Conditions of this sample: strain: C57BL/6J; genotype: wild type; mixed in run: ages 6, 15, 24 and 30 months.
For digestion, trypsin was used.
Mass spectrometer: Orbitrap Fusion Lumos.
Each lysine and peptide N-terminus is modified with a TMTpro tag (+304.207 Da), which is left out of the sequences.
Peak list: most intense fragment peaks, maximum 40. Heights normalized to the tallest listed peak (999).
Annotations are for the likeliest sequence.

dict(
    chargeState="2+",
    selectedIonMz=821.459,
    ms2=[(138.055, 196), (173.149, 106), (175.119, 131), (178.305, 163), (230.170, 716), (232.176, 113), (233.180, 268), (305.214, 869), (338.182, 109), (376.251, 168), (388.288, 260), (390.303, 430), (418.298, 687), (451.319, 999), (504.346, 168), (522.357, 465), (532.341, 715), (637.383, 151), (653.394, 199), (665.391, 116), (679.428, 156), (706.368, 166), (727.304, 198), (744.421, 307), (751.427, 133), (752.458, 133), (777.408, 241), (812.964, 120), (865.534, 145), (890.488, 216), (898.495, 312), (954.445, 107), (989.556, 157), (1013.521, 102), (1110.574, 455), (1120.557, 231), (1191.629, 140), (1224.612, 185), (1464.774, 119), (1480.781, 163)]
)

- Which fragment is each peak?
  451.319  y1
522.357  y2
637.383  y3
751.427  y4
898.495  y5
1013.521  y6
1110.574  y7
1224.612  y8
418.298  b1
532.341  b2
744.421  b4
1120.557  b7
390.303  a1
504.346  a2
305.214  tag ion

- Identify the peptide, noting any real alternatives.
  1. LNPDFNDAK, 0.99

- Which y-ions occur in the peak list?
  y1, y2, y3, y4, y5, y6, y7 and y8.

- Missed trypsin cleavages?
  No missed cleavages.

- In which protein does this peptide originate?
  Protein arginine N-methyltransferase 9 (Prmt9, Q3U3W5), residues 130 to 138.